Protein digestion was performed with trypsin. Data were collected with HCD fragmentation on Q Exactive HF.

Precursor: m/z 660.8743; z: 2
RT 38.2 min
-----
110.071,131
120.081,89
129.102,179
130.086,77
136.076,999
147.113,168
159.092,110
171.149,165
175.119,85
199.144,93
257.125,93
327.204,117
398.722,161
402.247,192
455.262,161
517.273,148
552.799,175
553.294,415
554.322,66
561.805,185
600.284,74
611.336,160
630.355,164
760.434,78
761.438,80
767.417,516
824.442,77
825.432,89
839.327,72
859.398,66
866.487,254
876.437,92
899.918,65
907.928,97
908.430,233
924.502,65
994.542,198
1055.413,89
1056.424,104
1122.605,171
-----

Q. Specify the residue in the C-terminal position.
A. Arginine (R)

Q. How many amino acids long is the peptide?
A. It has 12 residues.

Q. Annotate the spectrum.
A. 175.119 is y1 +R; 402.247 is y4 +GLG; 517.273 is y5 +D; 630.355 is y6 +I; 767.417 is y7 +H; 866.487 is y8 +V; 994.542 is y9 +Q; 1122.605 is y10 +Q; 561.805 is y10^2; 611.336 is y11^2 +V; 199.144 is b2 +VV; 327.204 is b3 +Q; 455.262 is b4 +Q; 552.799 is y10-H2O^2; 553.294 is y10-NH3^2; 171.149 is a2; 257.125 is internal QQ; 110.071 is immonium H

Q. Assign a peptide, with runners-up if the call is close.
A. VVQQVHIDGLGR
Certainty: 0.99

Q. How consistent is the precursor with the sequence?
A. A theoretical m/z of 660.8728 puts the error at +2.3 ppm.